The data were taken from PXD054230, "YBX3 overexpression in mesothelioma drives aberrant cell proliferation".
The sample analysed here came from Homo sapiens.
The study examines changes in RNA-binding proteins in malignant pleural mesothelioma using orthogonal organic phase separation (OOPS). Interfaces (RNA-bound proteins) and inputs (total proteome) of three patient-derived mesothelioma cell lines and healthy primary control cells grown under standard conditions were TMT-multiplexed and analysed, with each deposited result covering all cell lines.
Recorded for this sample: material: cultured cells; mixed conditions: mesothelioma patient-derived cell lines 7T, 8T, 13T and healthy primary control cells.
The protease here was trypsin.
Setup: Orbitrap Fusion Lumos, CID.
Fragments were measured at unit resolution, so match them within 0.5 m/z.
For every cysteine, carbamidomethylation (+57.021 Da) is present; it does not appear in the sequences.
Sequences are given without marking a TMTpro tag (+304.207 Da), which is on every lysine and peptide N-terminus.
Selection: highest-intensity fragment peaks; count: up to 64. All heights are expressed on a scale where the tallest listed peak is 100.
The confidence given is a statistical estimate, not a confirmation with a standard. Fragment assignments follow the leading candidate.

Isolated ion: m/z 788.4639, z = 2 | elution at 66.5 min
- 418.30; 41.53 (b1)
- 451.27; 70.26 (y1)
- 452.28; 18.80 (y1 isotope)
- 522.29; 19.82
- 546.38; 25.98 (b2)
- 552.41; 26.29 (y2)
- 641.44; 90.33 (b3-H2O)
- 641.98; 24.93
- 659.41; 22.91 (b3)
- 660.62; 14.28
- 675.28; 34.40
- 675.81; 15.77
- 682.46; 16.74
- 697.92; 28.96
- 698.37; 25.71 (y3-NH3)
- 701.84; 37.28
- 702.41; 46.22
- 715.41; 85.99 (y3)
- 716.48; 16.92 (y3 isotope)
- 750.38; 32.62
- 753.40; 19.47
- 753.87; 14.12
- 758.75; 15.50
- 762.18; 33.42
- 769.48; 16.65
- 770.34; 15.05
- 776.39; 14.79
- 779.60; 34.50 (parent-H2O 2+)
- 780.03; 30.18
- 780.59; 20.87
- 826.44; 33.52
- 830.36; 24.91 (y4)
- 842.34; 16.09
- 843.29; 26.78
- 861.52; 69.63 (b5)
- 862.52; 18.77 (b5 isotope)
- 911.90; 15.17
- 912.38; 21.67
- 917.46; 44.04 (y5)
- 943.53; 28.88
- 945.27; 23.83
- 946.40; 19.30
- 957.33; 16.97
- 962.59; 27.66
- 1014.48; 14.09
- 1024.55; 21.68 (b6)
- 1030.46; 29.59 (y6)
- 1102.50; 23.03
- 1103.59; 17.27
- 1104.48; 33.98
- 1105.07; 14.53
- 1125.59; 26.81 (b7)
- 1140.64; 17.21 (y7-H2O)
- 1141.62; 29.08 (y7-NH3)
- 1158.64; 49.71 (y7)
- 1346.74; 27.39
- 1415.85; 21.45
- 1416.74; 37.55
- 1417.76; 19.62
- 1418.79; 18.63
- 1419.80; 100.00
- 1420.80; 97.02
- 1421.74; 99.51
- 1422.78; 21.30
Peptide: IQLSDYTK [confident, 99%]
PTMs: only the fixed ones | Molecular formula: C59[13C]14H120N12[15N]4O21 | Monoisotopic mass: 1574.9165 Da | Precursor mass error: -2.1 ppm | Bond coverage: 7 of 7 | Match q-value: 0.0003 | Protein match: Dipeptidyl peptidase 4 (DPP4, P27487) | Protein positions: 434-441